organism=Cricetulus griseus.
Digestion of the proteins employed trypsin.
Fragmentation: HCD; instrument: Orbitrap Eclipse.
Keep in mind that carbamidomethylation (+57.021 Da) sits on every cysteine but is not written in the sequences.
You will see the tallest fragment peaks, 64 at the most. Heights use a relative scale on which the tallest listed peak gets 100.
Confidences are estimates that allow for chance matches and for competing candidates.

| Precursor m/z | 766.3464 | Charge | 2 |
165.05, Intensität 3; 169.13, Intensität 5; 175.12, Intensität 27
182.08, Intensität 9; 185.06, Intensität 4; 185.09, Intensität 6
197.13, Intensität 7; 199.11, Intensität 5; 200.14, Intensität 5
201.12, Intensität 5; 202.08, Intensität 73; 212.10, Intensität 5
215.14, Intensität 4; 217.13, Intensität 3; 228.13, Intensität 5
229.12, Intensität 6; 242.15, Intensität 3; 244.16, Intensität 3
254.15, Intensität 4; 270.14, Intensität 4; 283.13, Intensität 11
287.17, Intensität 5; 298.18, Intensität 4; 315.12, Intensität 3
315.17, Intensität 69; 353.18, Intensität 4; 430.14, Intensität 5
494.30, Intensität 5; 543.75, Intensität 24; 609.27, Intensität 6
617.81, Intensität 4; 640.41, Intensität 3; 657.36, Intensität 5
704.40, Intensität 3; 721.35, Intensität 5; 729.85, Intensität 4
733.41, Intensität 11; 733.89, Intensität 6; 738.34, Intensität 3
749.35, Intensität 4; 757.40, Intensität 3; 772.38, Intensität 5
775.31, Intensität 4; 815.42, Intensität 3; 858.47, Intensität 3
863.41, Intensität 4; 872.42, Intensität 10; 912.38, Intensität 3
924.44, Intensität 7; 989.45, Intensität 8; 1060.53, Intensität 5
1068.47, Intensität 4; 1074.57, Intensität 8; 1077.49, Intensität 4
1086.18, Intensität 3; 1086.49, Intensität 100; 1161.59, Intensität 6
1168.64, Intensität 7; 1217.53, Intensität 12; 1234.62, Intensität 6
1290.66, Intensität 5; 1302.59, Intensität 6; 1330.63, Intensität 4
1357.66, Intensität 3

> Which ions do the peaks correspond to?
| m/z | ion |
|---|---|
| 1086.49 | y9 |
| 202.08 | b2 |
| 315.17 | b3 |
| 543.75 | y9 2+ |
| 1217.53 | y10 |
| 609.27 | y10 2+ |
| 494.30 | y4 |
| 657.36 | y5 |
| 201.12 | int(SL) |
| 430.14 | int(PGCD) |
| 287.17 | a3 |
| 200.14 | int(NL-CO) |
| 772.38 | y6 |
| 228.13 | int(NL) |
| 185.06 | b2-NH3 |
| 1068.47 | y9-H2O |

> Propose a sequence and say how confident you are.
SNLMPGCDYSLFK
Estimated confidence: almost certain, 99%

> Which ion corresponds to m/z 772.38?
The ion y6 gives the peak at m/z 772.38; it corresponds to the last 6 residues (DYSLFK), charge 1+.

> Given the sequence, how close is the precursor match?
The calculated m/z equals 766.3496; accordingly, the error equals -4.2 ppm.

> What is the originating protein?
Eukaryotic translation initiation factor 4E (Eif4e, A0A9J7KDQ3), residues 87 to 99 (shared; other genes: 5).

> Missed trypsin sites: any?
None present.